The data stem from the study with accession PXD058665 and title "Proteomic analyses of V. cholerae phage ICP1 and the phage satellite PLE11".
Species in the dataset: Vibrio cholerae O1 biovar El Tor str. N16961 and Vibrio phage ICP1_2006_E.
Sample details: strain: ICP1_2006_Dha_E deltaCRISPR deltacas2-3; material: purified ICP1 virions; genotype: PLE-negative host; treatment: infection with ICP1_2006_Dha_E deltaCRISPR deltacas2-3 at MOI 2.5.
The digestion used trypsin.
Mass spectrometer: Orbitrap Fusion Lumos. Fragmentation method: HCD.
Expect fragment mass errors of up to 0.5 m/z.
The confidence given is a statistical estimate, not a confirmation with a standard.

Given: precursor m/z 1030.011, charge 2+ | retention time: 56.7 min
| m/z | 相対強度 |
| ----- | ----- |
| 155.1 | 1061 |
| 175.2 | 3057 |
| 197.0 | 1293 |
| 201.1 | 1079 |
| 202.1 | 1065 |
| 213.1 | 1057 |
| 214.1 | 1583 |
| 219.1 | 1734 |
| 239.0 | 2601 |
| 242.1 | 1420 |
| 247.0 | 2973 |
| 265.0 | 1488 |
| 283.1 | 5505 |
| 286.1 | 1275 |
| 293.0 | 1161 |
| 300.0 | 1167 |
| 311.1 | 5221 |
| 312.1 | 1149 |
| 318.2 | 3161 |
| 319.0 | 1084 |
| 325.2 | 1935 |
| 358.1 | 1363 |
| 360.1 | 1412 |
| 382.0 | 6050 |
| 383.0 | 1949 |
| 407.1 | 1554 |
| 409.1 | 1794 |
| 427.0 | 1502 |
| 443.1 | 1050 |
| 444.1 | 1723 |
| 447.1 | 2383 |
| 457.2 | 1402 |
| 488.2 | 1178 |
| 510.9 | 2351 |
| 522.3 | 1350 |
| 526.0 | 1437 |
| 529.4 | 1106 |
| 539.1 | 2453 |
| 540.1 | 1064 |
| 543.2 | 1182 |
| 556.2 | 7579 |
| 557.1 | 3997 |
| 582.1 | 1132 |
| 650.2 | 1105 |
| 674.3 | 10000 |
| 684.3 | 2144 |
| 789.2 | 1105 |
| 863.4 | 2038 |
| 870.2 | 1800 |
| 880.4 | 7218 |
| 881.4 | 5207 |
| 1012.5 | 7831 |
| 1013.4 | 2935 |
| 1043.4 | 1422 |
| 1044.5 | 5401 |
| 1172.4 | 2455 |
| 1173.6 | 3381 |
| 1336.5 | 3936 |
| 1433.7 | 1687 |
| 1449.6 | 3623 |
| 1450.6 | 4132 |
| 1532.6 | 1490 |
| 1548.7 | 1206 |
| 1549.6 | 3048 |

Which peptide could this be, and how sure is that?
M[Oxidation]YAEVNYEYPVKPGVQR (secure)

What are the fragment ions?
175.2 y1 | 283.1 a2 | 286.1 y2-NH3 | 293.0 b2-H2O | 311.1 b2 | 382.0 b3 | 383.0 b3 13C | 522.3 y9++ | 539.1 y5-NH3 | 540.1 y5-NH3 13C | 556.2 y5 | 582.1 a5 | 684.3 y6 | 863.4 y8-NH3 | 870.2 b7-NH3 | 880.4 y8 | 881.4 y8 13C | 1043.4 y9 | 1172.4 y10 | 1449.6 y12 | 1548.7 y13

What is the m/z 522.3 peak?
That peak, m/z 522.3, is y9++: the last 9 residues (YPVKPGVQR), charge 2+.